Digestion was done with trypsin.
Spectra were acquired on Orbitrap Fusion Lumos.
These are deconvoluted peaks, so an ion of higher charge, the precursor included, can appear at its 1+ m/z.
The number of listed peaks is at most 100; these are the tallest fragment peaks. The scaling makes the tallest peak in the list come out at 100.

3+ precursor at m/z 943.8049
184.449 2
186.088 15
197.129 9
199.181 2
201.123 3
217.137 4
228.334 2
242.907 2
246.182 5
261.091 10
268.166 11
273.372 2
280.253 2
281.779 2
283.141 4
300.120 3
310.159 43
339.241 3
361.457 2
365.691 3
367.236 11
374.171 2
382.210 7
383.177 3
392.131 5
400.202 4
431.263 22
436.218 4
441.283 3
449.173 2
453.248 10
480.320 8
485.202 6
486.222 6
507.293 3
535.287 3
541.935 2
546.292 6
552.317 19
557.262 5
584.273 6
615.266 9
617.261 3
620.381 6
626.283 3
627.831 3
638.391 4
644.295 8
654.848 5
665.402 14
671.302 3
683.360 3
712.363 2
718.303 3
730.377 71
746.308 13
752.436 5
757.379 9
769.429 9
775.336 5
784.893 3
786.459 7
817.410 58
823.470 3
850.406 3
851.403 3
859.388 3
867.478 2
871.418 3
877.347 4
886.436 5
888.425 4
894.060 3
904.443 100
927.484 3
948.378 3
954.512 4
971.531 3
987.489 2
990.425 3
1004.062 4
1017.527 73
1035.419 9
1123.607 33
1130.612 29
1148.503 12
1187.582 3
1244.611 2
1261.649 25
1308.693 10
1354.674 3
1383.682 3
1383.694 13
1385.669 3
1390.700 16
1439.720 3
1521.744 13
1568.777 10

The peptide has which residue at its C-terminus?
K, lysine.

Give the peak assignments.
m/z 246.18: y2
m/z 431.26: y4
m/z 546.29: y5
m/z 730.38: y7
m/z 365.69: y7++
m/z 817.41: y8
m/z 904.44: y9
m/z 1017.53: y10
m/z 1130.61: y11
m/z 1261.65: y12
m/z 1390.70: y13
m/z 1521.74: y14
m/z 186.09: b2
m/z 283.14: b3
m/z 382.21: b4
m/z 453.25: b5
m/z 552.32: b6
m/z 665.40: b7
m/z 752.44: b8
m/z 823.47: b9
m/z 954.51: b10
m/z 1308.69: b11
m/z 654.85: b11++
m/z 1439.72: b12
m/z 1568.78: b13
m/z 784.89: b13++
m/z 850.41: b14++
m/z 712.36: y7-H2O
m/z 400.20: y8-H2O++
m/z 886.44: y9-H2O
m/z 1244.61: y12-NH3
m/z 436.22: b5-NH3
m/z 535.29: b6-NH3
m/z 197.13: internal-PV
m/z 201.12: internal-LS
m/z 261.09: internal-ME
m/z 268.17: internal-PVA
m/z 300.12: internal-PSD
m/z 367.24: internal-PVAV
m/z 392.13: internal-MEM
m/z 480.32: internal-PVAVL
m/z 485.20: internal-PSDGQ
m/z 486.22: internal-MK[Biotin]
m/z 557.26: internal-AMK[Biotin]
m/z 584.27: internal-PSDGQV
m/z 615.27: internal-K[Biotin]ME
m/z 617.26: internal-MK[Biotin]M
m/z 644.30: internal-SAMK[Biotin]
m/z 746.31: internal-MK[Biotin]ME

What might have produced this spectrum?
* GQPVAVLSAMK[Biotin]MEMIISSPSDGQVK	fairly confident, 90%

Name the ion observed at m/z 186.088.
The ion observed at m/z 186.088 is b2. It represents the first 2 residues (GQ), charge 1+.

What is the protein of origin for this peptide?
Pyruvate carboxylase 1 (PYC1, P11154), residues 1125 to 1149.